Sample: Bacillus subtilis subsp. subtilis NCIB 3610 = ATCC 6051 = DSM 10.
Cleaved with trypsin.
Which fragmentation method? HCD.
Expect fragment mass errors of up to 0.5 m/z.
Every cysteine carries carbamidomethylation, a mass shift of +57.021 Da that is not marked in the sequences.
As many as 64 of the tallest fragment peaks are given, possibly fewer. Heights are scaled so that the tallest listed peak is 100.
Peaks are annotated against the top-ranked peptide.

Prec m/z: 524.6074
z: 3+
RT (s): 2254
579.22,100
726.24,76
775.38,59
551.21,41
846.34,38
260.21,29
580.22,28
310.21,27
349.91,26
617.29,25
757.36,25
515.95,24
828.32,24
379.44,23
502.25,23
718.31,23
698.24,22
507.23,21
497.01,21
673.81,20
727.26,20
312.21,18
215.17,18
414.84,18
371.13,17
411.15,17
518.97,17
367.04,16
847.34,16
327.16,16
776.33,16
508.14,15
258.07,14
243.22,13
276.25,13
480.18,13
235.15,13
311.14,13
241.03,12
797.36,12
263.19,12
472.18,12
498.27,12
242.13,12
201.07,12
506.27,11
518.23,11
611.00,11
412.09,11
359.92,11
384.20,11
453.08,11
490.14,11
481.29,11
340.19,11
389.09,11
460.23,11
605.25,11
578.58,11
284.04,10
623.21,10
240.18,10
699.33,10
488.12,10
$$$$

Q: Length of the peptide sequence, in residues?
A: 14 amino acid residues.

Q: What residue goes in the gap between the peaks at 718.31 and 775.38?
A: A gap of 57.07 fits glycine (G), residue mass 57.02.

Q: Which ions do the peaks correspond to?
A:
ion	m/z
b5	579.22
b6	726.24
y7	775.38
a5	551.21
y8	846.34
y2	260.21
b5 iso1	580.22
y5	617.29
y4	502.25
y6	718.31
b6 iso1	727.26
y3-H2O	371.13
y8 iso1	847.34
y7 iso1	776.33
b2	258.07
b2-NH3	241.03
b7	797.36
b4-H2O	490.14
y3	389.09

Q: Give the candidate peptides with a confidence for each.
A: TRYSAFAGTDLELK
Confidence: firm

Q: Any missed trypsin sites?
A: 1, C-terminal to R2.

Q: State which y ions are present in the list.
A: y2, y3, y4, y5, y6, y7 and y8.

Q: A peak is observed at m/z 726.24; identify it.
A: m/z 726.24 is identified as b6, representing the first 6 residues (TRYSAF), charge 1+.